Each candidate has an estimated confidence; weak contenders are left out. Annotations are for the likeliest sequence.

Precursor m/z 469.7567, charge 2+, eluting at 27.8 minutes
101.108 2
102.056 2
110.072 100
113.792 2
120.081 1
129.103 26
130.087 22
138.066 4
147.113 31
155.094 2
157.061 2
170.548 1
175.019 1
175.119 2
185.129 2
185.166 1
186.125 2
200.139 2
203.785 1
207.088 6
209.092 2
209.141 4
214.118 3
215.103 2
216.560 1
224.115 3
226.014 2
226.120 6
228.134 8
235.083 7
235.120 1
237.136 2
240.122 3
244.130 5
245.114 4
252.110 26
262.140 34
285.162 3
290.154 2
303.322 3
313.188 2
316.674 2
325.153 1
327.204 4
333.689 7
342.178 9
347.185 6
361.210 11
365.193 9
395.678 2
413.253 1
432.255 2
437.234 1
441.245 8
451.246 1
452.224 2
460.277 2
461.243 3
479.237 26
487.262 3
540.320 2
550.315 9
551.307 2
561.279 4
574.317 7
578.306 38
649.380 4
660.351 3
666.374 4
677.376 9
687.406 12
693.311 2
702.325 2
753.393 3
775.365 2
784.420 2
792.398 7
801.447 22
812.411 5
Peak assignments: 110.072 -> immonium H, 578.306 -> b5, 262.140 -> y2, 147.113 -> y1, 252.110 -> b2, 129.103 -> y1-18, 479.237 -> b4, 801.447 -> y7, 130.087 -> y1-17, 687.406 -> y6, 361.210 -> y3, 365.193 -> b3, 550.315 -> a5, 342.178 -> NIN internal, 677.376 -> b6, 228.134 -> NI internal, 441.245 -> NINV internal, 792.398 -> b7, 235.083 -> b2-17, 574.317 -> y5, 347.185 -> b3-18, 244.130 -> y2-18, 327.204 -> INV internal, 561.279 -> b5-17, 649.380 -> a6, 245.114 -> y2-17, 214.118 -> NV internal, 660.351 -> b6-17, 461.243 -> precursor-17(2+), 240.122 -> b4(2+), 224.115 -> a2, 460.277 -> y4, 186.125 -> NV-28 internal, 313.188 -> NVV internal, 215.103 -> VD internal, 200.139 -> NI-28 internal, 101.108 -> immonium K, 784.420 -> y7-17
ID: HNINVVDK
Est. probability: 99%
Monoisotopic mass: 937.4981 Da
Share of listed intensity explained: 83%
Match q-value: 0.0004
Observed mass: 937.499 Da
Residues whose order the peaks leave open: none

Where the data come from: Protein cleavage by trypsin. The fragments were produced by HCD.